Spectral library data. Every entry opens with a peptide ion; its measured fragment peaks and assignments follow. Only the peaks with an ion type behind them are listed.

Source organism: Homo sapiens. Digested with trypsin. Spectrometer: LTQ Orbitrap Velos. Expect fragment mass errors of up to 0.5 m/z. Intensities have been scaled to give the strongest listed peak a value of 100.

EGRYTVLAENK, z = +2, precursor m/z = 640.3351
m=444.21 h=6 <y4-NH3+>
m=461.16 h=18 <y4+>
m=574.28 h=24 <y5+>
m=631.16 h=100 <parent-H2O++>
m=678.22 h=9 <a6+>
m=688.31 h=5 <b6-H2O+>
m=706.22 h=12 <b6+>
m=801.27 h=3 <b7-H2O+>
m=819.25 h=18 <b7+>
m=1115.48 h=18 <b10-H2O+>
m=1133.52 h=10 <b10+>
Match confidence: 0.98

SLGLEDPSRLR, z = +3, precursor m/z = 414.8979
m=175.03 h=32 <y1+>
m=288.11 h=45 <y2+>
m=308.08 h=48 <b6++>
m=314.57 h=74 <y5++>
m=371.13 h=43 <b4+>
m=436.68 h=40 <y7++>
m=478.14 h=67 <b9++>
m=500.15 h=25 <b5+>
m=534.67 h=34 <b10++>
m=615.28 h=52 <b6+>
m=616.23 h=8 <b6+ iso1>
m=628.24 h=100 <y5+>
m=629.09 h=11 <y5+ iso1>
Match confidence: 0.95